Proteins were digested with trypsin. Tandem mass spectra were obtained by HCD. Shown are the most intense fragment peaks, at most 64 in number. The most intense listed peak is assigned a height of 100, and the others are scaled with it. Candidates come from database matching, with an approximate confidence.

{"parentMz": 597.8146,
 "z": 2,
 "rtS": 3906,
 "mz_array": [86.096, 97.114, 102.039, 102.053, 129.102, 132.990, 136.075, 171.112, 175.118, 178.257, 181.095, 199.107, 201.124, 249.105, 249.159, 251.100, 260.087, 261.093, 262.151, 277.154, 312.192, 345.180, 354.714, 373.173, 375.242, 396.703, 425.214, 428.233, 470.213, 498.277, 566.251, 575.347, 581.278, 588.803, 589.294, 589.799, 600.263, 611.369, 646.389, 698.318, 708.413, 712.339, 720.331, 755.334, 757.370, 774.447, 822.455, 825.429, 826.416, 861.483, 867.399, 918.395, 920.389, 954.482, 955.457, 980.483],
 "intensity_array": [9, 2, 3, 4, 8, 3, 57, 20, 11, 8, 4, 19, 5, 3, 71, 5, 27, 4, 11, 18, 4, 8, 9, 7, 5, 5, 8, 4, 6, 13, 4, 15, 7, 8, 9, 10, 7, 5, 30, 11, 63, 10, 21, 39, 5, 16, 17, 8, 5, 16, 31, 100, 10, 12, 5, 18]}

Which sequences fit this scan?
SGDLNPIHVSR
Confidence in the match: very strong

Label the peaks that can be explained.
mz,ion
175.118,y1
262.151,y2
498.277,y4
611.369,y5
708.413,y6
354.714,y6²⁺
822.455,y7
260.087,b3
373.173,b4
566.251,b6-H2O
588.803,precursor-H2O²⁺
589.294,precursor-NH3²⁺
86.096,immonium L/I
589.799,precursor-NH3²⁺ iso1

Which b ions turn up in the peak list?
b3 and b4.